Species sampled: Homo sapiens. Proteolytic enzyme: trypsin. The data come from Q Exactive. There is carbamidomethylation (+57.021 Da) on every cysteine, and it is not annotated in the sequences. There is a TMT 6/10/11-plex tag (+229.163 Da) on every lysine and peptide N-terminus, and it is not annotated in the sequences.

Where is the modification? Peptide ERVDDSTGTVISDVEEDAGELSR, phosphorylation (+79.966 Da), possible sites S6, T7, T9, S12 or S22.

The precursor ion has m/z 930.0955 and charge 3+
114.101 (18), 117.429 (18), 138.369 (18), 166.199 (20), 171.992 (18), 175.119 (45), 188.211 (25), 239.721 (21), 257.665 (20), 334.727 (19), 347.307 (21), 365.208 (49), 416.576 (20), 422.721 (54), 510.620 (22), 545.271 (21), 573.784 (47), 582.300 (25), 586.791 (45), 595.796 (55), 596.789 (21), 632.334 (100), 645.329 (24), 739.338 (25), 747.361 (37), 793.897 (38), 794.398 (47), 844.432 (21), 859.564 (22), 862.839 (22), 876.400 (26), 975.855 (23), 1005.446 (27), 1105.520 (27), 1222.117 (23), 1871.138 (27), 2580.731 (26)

The observation of b9 2+ at 595.796 and b10 2+ at 645.329 is consistent with S12 and inconsistent with T9. On the basis of b8 2+ at 545.271, b9 2+ at 595.796 and b10 2+ at 645.329, the site that fits is S12, not T7. The signal assigned to b8 2+ at 545.271, b9 2+ at 595.796 and b10 2+ at 645.329 is compatible with S12 and not with S6. Site: S12. Peptide: ERVDDSTGTVIS[+79.9663]DVEEDAGELSR.

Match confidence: very strong, 98%
Fragment assignments: 632.334 y6 | 595.796 b9 2+ | 422.721 b5 2+ | 365.208 b4 2+ | 794.398 b13-H3PO4 2+ iso1 | 586.791 b9-H2O 2+ | 175.119 y1 | 793.897 b13-H3PO4 2+ | 747.361 y7 | 1005.446 y9 | 876.400 y8 | 645.329 b10 2+ | 545.271 b8 2+ | 844.432 b5